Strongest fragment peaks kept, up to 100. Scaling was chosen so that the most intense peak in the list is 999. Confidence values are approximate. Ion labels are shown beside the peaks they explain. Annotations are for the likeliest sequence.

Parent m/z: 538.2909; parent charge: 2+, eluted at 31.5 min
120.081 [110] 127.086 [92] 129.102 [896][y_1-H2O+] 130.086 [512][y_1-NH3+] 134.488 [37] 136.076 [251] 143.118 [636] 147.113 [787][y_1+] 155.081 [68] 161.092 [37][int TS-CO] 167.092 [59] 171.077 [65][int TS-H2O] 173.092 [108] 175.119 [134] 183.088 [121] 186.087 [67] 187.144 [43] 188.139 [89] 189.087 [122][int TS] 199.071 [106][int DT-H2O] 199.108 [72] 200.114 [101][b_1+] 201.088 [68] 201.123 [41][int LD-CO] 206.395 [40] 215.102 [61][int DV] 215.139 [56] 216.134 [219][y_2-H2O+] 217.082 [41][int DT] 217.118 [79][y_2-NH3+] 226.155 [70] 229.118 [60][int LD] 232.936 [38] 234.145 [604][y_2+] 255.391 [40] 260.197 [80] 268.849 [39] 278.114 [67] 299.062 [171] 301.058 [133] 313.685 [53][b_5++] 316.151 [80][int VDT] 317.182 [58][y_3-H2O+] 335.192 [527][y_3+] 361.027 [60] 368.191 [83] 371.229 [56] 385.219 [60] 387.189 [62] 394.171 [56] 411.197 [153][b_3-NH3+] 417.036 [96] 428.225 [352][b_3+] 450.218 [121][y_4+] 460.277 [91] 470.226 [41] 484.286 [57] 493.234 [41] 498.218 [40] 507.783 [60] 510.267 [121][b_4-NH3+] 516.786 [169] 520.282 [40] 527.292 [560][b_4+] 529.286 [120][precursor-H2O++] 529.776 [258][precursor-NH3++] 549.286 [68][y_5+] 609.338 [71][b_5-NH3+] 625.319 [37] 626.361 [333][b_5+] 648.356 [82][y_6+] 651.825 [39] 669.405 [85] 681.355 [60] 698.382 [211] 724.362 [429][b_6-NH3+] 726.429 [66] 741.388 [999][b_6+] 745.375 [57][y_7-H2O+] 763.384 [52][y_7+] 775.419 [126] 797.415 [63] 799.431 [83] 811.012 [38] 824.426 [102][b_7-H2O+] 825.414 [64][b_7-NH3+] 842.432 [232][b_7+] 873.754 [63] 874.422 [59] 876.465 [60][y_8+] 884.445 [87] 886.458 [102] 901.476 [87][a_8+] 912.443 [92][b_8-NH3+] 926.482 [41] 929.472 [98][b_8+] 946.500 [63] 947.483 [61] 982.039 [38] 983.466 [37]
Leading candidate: [+43.0058]-RLDVVDTSK, almost certain, 99%
Modified residues: carbamylation on the N-terminus
Theoretical neutral mass: 1074.5669 Da
Mass error: +0.3 ppm
Matched intensity: 64%
Cleavages seen: 8 of 8
Source protein: Titin (TTN, Q8WZ42)
Position in protein: 29478-29486
Species: Homo sapiens
Neutral mass: 1074.567 Da
Order taken from the database: none

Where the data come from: The sample comes from Homo sapiens. Conditions of this sample: clinical group: histologically normal; time: adult; material: esophagus; extract: basic reversed-phase peptide fractionation; method: basic reversed-phase fractionation, LTQ Orbitrap Elite; fraction: 22. The protease here was trypsin. Fragmentation technique: HCD.